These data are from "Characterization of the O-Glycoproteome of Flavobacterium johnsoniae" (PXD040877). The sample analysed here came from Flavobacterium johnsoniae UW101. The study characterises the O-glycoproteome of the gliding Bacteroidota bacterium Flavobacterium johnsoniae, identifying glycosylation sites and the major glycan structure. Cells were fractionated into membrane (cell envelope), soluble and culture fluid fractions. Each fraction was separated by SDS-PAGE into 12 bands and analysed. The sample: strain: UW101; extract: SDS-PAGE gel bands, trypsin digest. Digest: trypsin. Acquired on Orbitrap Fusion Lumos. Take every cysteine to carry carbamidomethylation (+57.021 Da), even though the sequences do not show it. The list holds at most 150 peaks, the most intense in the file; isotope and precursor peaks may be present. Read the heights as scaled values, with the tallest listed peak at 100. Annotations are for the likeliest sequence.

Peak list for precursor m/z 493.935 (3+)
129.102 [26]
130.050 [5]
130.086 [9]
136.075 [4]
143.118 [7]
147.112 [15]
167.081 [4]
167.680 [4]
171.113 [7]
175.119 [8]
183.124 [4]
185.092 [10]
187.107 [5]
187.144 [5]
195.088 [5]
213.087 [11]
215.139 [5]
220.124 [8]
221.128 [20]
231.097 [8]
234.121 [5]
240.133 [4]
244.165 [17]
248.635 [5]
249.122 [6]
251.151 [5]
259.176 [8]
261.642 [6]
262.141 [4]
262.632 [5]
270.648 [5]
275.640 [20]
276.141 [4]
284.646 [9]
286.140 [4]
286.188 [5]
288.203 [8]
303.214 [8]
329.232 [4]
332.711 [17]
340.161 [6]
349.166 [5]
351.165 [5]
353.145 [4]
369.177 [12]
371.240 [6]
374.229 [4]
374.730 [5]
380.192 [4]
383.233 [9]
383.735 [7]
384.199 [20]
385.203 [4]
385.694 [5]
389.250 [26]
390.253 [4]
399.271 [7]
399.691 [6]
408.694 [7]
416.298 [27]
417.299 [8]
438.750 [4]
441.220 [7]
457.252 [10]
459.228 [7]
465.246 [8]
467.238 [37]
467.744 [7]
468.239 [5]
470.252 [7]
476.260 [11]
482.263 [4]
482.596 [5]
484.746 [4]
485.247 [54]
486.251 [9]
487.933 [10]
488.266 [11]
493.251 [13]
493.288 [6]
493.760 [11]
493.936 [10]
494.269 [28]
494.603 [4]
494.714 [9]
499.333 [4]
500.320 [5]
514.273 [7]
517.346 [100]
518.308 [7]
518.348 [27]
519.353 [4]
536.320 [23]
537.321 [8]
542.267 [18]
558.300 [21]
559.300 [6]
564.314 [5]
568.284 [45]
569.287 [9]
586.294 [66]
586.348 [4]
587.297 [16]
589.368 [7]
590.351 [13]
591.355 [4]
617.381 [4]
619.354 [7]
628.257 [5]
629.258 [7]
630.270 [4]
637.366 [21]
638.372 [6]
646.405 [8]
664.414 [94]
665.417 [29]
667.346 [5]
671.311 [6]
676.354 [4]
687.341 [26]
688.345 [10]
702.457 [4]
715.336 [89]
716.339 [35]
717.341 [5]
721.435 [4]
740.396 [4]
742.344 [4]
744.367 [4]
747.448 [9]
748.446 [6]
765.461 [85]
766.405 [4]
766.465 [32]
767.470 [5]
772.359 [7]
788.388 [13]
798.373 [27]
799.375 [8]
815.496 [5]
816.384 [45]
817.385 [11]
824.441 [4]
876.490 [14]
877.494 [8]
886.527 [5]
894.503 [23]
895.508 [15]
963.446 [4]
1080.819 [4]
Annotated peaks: 147.112 y1; 303.214 y2; 416.298 y3; 517.346 y4; 259.176 y4(2+); 664.414 y5; 332.711 y5(2+); 765.461 y6; 383.233 y6(2+); 894.503 y7; 183.124 b1; 384.199 b4; 485.247 b5; 586.294 b6; 715.336 b7; 816.384 b8; 408.694 b8(2+); 963.446 b9; 667.346 b12(2+); 129.102 y1-H2O; 130.086 y1-NH3; 286.188 y2-NH3; 399.271 y3-NH3; 499.333 y4-H2O; 500.320 y4-NH3; 646.405 y5-H2O; 747.448 y6-H2O; 374.229 y6-H2O(2+); 876.490 y7-H2O; 438.750 y7-H2O(2+); 467.238 b5-H2O; 234.121 b5-H2O(2+); 568.284 b6-H2O; 284.646 b6-H2O(2+); 349.166 b7-H2O(2+); 798.373 b8-H2O; 399.691 b8-H2O(2+); 457.252 a5; 558.300 a6; 687.341 a7; 788.388 a8; 487.933 parent-H2O(3+); 493.936 parent(3+); 740.396 parent(2+); 187.144 internal TI-CO; 213.087 internal TE-H2O; 215.139 internal TI; 221.128 internal TF-CO; 231.097 internal TE; 249.122 internal TF; 371.240 internal TIR; 518.308 internal FTIR; 383.735 y6(2+)+i; 385.203 b4+i; 417.299 y3+i; 468.239 b5-H2O+i; 486.251 b5+i; 488.266 parent-H2O(3+)+i; 518.348 y4+i; 519.353 y4+2i; 559.300 a6+i; 569.287 b6-H2O+i; 587.297 b6+i; 665.417 y5+i; 688.345 a7+i; 716.339 b7+i; 717.341 b7+2i; 748.446 y6-H2O+i; 766.465 y6+i; 767.470 y6+2i; 799.375 b8-H2O+i; 817.385 b8+i; 877.494 y7-H2O+i; 895.508 y7+i
Sequences that fit:
#1 (+26)-RGSGTTETFTIRK	0.65
#2 another sequence or form	0.35
Precursor neutral mass: 1478.783 Da